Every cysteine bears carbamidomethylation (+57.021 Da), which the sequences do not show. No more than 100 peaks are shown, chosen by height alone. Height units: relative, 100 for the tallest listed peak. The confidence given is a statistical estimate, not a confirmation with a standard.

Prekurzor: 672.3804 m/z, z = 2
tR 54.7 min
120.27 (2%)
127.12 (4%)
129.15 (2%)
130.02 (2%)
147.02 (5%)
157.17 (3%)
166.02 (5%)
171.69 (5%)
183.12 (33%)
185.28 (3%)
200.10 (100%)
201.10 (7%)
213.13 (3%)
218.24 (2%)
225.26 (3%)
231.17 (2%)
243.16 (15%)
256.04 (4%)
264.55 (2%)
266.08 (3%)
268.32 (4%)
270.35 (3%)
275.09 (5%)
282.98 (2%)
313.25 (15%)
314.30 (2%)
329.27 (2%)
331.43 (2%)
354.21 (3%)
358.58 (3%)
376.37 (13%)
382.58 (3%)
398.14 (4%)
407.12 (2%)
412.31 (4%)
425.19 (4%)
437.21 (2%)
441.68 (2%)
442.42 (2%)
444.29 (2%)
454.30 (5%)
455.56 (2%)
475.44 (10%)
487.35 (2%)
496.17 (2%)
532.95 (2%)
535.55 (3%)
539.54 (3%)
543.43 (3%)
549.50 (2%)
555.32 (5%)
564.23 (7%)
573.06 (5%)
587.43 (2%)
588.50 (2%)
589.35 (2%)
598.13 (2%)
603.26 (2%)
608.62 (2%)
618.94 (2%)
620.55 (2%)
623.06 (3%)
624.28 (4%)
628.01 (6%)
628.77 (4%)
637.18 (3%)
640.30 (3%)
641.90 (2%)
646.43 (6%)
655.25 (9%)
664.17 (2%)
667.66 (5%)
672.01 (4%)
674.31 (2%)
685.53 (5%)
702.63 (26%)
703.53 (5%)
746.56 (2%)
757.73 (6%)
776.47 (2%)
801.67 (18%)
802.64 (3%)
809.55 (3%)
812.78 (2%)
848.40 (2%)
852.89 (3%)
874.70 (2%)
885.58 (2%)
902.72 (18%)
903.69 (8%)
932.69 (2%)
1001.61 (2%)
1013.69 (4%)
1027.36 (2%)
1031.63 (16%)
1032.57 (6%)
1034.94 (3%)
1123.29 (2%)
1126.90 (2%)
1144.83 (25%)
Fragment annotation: 200.10 = b(2); 183.12 = b(2)-NH3; 702.63 = y(7); 1144.83 = y(11); 902.72 = y(9); 801.67 = y(8); 1031.63 = y(10); 313.25 = b(3); 376.37 = y(4); 475.44 = y(5); 903.69 = y(9) iso1; 1032.57 = y(10) iso1; 685.53 = y(7)-NH3; 703.53 = y(7) iso1; 1013.69 = y(10)-H2O; 543.43 = b(5); 802.64 = y(8) iso1; 588.50 = y(6); 218.24 = y(2)
Best match: AQLETVNLVTGAK (confidence 0.99)
Elemental formula: C58H102N16O20
Monoisotopic mass: 1342.7456 Da
Share of listed intensity explained: 54%
Cleavages seen: 9 of 12
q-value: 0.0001
Residues the ladder does not order: A1-Q2, T10-G11, A12-K13

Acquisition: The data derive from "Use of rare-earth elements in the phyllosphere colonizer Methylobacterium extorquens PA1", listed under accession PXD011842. The sample analysed here came from Methylorubrum extorquens PA1. Sample details: strain: PA1; material: bacterial cells. Digested with trypsin. MS instrument: Orbitrap Fusion | fragmentation: HCD. Fragment m/z values are accurate only to about 0.5.